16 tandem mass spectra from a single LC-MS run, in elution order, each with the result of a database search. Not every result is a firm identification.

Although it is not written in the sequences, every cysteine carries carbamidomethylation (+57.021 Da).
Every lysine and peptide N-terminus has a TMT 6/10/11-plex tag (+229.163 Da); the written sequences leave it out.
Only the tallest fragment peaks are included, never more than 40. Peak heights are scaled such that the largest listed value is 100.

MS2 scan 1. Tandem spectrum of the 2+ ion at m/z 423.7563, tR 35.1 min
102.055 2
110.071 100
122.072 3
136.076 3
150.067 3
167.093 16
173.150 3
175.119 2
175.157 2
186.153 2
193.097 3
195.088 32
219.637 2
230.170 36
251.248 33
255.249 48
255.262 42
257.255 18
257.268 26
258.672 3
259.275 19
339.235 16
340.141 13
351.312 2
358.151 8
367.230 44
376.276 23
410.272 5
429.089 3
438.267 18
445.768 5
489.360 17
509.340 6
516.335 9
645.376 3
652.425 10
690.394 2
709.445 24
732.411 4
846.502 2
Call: none found

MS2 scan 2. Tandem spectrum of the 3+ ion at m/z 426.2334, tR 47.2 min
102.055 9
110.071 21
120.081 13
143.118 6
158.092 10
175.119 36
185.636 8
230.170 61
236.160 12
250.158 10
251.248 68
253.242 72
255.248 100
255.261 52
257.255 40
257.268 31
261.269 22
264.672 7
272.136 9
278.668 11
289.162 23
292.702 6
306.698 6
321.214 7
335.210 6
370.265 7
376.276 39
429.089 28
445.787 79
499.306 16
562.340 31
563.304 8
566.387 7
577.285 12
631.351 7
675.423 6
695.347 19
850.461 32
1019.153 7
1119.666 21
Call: unidentified

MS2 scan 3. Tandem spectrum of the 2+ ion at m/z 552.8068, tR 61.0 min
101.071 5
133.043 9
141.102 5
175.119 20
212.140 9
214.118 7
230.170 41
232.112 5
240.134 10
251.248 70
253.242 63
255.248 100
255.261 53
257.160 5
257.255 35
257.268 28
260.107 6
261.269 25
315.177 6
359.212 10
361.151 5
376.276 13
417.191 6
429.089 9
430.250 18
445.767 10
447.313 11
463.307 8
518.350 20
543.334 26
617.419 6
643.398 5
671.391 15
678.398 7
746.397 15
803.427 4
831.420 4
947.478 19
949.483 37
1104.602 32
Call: EALQCVR, 90%
Fragment ions:
* 230.170 = cleaved tag
* 1104.602 = p
* 543.334 = b3
* 175.119 = y1
* 430.250 = b2
* 671.391 = b4
* 746.397 = y6
* 359.212 = b1
* 133.043 = immonium C(cam)
* 417.191 = y3-NH3
* 101.071 = immonium Q
* 257.160 = y2-NH3
* 643.398 = a4
* 831.420 = b5
* 803.427 = a5

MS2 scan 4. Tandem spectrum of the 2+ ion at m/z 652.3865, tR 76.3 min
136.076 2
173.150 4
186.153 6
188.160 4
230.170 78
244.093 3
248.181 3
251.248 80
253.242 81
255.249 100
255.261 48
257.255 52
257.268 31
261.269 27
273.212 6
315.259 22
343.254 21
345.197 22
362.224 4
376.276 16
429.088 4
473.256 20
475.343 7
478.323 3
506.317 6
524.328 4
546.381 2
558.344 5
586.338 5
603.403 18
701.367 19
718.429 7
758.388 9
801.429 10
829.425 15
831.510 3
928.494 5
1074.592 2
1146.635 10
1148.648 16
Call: DQIDGAVK, 98%
Species: Cyprinodon variegatus
Fragment ions:
* 230.170 = cleaved tag
* 345.197 = b1
* 473.256 = b2
* 701.367 = b4
* 603.403 = y4
* 376.276 = y1
* 829.425 = b6
* 801.429 = a6
* 758.388 = b5
* 475.343 = y2
* 718.429 = y5
* 928.494 = b7
* 558.344 = a3
* 586.338 = b3
* 831.510 = y6
* 546.381 = y3

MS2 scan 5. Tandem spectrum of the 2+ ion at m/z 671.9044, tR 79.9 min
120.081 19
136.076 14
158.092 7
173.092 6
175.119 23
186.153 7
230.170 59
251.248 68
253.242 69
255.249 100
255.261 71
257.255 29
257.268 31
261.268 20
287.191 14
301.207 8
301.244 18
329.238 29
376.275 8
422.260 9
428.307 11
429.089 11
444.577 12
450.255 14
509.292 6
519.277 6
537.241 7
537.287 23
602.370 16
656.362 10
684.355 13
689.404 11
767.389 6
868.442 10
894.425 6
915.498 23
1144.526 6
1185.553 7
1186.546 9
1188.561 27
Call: VVPESPEK, 75%
Fragment ions:
* 230.170 = cleaved tag
* 329.238 = b1
* 915.498 = y6
* 301.244 = a1
* 602.370 = y3
* 428.307 = b2
* 689.404 = y4
* 376.275 = y1

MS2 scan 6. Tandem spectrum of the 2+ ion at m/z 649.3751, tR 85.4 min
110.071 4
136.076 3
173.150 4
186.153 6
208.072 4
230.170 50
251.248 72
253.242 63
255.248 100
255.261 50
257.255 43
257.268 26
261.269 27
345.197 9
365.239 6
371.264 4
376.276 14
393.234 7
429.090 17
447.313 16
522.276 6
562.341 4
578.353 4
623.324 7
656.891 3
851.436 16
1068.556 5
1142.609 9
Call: YETLDAK, 90%
Fragment ions:
* 230.170 = cleaved tag
* 447.313 = y2
* 851.436 = b5
* 376.276 = y1
* 623.324 = b3
* 393.234 = b1
* 365.239 = a1
* 522.276 = b2
* 562.341 = y3
* 136.076 = immonium Y

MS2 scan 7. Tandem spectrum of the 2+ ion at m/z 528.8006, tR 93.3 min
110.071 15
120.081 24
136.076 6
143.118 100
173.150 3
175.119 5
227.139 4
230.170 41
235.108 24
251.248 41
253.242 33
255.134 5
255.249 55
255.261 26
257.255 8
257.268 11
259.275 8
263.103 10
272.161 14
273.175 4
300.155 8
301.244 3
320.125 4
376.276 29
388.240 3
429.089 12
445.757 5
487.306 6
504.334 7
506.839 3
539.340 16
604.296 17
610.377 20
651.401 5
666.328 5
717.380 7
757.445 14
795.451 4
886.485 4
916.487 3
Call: no confident match

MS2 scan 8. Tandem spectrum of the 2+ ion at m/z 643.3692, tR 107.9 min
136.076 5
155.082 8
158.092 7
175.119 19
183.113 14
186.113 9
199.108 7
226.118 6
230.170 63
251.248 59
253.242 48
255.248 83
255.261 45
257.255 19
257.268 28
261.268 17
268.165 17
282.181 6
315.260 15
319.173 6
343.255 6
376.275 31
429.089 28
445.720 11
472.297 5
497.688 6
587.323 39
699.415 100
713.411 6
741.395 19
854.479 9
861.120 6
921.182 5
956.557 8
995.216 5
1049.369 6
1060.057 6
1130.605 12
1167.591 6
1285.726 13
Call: IEDPGLLSGR, 95%
Fragment ions:
* 699.415 = y7
* 230.170 = cleaved tag
* 587.323 = b3
* 175.119 = y1
* 741.395 = b5
* 268.165 = PGL internal
* 315.260 = a1
* 1285.726 = p
* 854.479 = b6
* 158.092 = y1-NH3
* 319.173 = y3
* 343.255 = b1
* 472.297 = b2

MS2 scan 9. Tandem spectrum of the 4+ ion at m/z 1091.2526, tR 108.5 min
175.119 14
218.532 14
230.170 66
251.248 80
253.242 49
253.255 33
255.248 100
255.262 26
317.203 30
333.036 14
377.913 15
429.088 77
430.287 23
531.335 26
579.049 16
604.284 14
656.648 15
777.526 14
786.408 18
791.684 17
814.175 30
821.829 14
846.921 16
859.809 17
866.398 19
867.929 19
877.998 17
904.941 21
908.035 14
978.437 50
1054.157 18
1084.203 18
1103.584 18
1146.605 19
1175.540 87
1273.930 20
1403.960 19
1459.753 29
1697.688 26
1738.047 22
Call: SITLTGPADCDRPDETFSSCDDCKPGTICQESQR, 60%
Fragment ions:
* 1175.540 = y10
* 230.170 = cleaved tag
* 317.203 = b1
* 531.335 = b3
* 430.287 = b2
* 846.921 = y12^2+
* 175.119 = y1

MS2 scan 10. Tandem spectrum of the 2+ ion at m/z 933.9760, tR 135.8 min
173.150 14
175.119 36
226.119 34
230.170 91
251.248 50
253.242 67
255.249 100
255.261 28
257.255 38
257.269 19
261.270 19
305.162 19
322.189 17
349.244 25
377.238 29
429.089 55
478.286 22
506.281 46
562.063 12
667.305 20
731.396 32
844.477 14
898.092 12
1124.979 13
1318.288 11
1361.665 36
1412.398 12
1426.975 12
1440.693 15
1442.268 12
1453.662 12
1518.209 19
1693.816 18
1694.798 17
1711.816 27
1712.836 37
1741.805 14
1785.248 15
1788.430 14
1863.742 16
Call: FEPQINIEESEFR, 95%
Species: Cyprinodon variegatus
Fragment ions:
* 230.170 = cleaved tag
* 506.281 = b2
* 175.119 = y1
* 1361.665 = y11
* 731.396 = b4
* 377.238 = b1
* 349.244 = a1
* 478.286 = a2
* 667.305 = y5
* 305.162 = y2-NH3
* 322.189 = y2
* 844.477 = b5

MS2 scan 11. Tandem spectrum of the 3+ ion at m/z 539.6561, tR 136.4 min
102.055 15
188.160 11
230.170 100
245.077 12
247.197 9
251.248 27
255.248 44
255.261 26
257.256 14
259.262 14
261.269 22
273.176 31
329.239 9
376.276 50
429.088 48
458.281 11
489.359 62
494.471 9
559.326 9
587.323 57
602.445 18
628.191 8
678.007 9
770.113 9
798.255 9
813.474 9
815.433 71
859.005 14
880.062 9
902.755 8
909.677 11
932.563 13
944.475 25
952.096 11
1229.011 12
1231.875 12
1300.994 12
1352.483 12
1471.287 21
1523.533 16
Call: VEELDEALIK, 99%
Fragment ions:
* 230.170 = cleaved tag
* 815.433 = b5
* 489.359 = y2
* 587.323 = b3
* 376.276 = y1
* 944.475 = b6
* 602.445 = y3
* 102.055 = immonium E
* 458.281 = b2
* 329.239 = b1
* 559.326 = a3

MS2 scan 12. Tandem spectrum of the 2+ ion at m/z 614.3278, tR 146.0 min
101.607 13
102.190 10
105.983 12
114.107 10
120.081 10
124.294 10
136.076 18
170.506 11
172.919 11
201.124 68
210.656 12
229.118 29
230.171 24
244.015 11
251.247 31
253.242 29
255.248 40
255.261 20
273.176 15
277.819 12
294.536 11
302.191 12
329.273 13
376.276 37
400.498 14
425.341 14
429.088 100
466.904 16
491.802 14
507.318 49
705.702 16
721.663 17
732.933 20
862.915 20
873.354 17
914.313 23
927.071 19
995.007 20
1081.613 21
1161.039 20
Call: no reliable match

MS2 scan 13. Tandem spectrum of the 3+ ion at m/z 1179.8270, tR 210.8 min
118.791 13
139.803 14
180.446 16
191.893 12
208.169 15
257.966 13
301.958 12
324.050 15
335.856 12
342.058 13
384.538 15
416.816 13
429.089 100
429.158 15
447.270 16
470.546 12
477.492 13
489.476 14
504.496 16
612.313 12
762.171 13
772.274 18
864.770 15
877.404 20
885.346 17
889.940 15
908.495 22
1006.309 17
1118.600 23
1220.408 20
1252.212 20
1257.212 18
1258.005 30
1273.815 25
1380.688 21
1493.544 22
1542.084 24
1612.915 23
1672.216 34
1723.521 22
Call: unidentified

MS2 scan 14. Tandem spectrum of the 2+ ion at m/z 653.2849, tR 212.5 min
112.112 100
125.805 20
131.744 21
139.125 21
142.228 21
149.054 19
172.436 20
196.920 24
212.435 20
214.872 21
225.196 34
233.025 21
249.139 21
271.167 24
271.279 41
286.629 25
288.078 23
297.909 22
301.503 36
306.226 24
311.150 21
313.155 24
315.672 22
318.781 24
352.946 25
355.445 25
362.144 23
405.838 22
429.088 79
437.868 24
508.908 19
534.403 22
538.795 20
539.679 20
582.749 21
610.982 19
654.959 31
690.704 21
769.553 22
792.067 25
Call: unknown

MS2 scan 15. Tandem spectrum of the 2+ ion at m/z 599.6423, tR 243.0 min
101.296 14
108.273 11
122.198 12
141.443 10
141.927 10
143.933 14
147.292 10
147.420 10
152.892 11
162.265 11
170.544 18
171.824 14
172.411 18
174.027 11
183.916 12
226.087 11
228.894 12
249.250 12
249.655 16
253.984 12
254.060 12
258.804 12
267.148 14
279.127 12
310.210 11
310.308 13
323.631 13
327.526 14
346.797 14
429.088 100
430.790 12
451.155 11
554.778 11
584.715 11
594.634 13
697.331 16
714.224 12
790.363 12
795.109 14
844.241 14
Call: unassigned

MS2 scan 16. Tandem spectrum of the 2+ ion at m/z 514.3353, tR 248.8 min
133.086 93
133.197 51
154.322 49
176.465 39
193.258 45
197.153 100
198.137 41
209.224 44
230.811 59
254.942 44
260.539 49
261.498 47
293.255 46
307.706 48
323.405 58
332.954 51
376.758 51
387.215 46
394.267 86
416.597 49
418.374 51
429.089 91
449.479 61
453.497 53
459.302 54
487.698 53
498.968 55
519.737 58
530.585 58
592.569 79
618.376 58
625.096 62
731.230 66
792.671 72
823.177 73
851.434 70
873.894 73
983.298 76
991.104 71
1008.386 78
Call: no confident match

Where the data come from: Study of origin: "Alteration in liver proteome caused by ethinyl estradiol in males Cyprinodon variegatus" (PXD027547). Biological source: Cyprinodon variegatus. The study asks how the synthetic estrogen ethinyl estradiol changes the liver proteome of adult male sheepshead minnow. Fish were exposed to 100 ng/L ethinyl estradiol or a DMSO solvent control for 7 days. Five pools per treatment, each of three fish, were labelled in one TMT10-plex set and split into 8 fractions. Sample conditions: run type: fraction series; material: liver; sex: male; TMT mix: 5 ethinyl estradiol 100 ng/L pools and 5 solvent control (DMSO) pools; time: 7 days exposure. Enzyme: trypsin. Source instrument: LTQ Orbitrap Elite.